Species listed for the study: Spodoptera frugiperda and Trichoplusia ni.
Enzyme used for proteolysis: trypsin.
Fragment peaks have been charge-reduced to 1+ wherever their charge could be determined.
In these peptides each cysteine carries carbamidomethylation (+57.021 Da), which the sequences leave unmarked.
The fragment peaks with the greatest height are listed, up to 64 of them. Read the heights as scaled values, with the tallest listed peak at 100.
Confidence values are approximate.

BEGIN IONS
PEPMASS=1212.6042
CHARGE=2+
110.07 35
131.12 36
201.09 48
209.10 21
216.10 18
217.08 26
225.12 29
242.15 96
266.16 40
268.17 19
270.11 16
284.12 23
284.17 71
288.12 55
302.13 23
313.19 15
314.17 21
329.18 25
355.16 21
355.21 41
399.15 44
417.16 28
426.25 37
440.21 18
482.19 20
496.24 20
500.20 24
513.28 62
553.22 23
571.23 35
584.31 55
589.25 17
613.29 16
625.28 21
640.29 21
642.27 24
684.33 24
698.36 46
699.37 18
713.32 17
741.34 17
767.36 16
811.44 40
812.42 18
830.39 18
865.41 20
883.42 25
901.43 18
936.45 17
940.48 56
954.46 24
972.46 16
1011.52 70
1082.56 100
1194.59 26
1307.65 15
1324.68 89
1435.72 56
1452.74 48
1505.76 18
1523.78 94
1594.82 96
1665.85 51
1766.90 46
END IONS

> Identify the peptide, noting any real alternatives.
1. LQSEAETAAAQLEAAELNASAAHK [99%]

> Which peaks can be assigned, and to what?
284.17 = y2; 355.21 = y3; 426.25 = y4; 513.28 = y5; 584.31 = y6; 698.36 = y7; 811.44 = y8; 940.48 = y9; 1011.52 = y10; 1082.56 = y11; 1324.68 = y13; 1452.74 = y14; 1523.78 = y15; 1594.82 = y16; 1665.85 = y17; 1766.90 = y18; 242.15 = b2; 329.18 = b3; 830.39 = b8; 901.43 = b9; 972.46 = b10; 266.16 = y2-H2O; 1307.65 = y13-NH3; 1435.72 = y14-NH3; 1505.76 = y15-H2O; 225.12 = b2-NH3; 440.21 = b4-H2O; 640.29 = b6-H2O; 741.34 = b7-H2O; 883.42 = b9-H2O; 954.46 = b10-H2O; 201.09 = int(EA); 209.10 = int(AH); 216.10 = int(QS); 217.08 = int(SE); 270.11 = int(SEA-H2O); 284.12 = int(AET-H2O); 288.12 = int(SEA); 302.13 = int(AET); 313.19 = int(AQL); 417.16 = int(SEAE); 110.07 = immonium H

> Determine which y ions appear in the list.
y2, y3, y4, y5, y6, y7, y8, y9, y10, y11, y13, y14, y15, y16, y17 and y18.

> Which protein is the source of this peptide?
LOW QUALITY PROTEIN: myosin heavy chain, non-muscle (LOC118264677, A0A9R0E7Q1, Spodoptera frugiperda), residues 1285 to 1308 (other genes whose proteins hold it: 1).

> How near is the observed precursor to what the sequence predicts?
theoretical_mz=1212.6037; error=+0.4 ppm.